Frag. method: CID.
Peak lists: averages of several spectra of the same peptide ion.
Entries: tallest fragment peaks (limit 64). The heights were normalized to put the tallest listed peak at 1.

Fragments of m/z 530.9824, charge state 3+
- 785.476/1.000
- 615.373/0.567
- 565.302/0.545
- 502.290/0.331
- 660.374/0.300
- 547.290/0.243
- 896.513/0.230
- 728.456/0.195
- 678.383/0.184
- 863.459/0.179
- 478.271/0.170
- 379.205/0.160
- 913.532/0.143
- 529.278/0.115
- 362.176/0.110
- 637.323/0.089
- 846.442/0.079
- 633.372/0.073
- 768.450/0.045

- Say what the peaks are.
  362.176 b3-NH3
379.205 b3
478.271 b4
502.290 y4
547.290 b5-H2O
565.302 b5
615.373 y5
660.374 b6-H2O
678.383 b6
728.456 y6
768.450 y7-NH3
785.476 y7
846.442 b8-NH3
863.459 b8
896.513 y8-NH3
913.532 y8

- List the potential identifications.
  QHLVSIQGLINQLK
Certainty: 99%
Other possibilities: none close

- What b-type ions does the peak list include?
  b3, b4, b5, b6 and b8.

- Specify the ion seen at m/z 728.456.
  m/z 728.456 is assigned as y6, that is, the last 6 residues (LINQLK), charge 1+.